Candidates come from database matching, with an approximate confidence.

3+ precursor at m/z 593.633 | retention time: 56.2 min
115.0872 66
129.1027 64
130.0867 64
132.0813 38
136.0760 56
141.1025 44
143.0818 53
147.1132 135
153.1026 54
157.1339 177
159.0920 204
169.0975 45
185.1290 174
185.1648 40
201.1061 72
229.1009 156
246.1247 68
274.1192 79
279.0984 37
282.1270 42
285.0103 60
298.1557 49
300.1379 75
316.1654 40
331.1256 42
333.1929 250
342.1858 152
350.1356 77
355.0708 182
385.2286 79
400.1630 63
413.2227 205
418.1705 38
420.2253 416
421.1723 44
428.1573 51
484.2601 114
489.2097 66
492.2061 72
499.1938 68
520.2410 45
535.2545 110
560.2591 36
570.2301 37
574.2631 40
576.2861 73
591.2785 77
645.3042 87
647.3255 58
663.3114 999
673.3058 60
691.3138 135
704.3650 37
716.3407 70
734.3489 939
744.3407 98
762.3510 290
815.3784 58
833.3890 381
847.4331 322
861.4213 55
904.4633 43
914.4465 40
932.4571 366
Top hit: APMIAYDAVLAAGDSWK - firm
Modified residues: none
Chemical formula: C81H123N19O24S
Matched intensity: 86%
Neutral mass: 1777.877 Da
Residues whose order the peaks leave open: A1-P2, A12-G13
Explained peaks: y6 = 663.3114, y7 = 734.3489, y3 = 420.2253, b8 = 833.3890, b9 = 932.4571, y8 = 847.4331, b7 = 762.3510, y2 = 333.1929, b4 = 413.2227, imm(W) = 159.0920, int IA-CO = 157.1339, int IA = 185.1290, int PM = 229.1009, int PMI = 342.1858, y1 = 147.1132, int PMIAYD = 691.3138, b5 = 484.2601, y4 = 535.2545, b7-H2O = 744.3407, y6-H2O = 645.3042, int SW = 274.1192, a4 = 385.2286, int AYD = 350.1356, b3 = 300.1379, int PMIAY = 576.2861, int PM-CO = 201.1061, y7-H2O = 716.3407, int SW-CO = 246.1247, int AA-CO = 115.0872, y1-NH3 = 130.0867, y1-H2O = 129.1027, b6 = 647.3255, b8-H2O = 815.3784, imm(Y) = 136.0760, int AA = 143.0818, b2 = 169.0975, a2 = 141.1025, int AYDA = 421.1723, a9 = 904.4633, b3-H2O = 282.1270, int AGDS = 331.1256, y2-NH3 = 316.1654, b9-H2O = 914.4465, y5-H2O = 574.2631, int YD = 279.0984

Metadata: Derived from Homo sapiens. Fragmentation = HCD.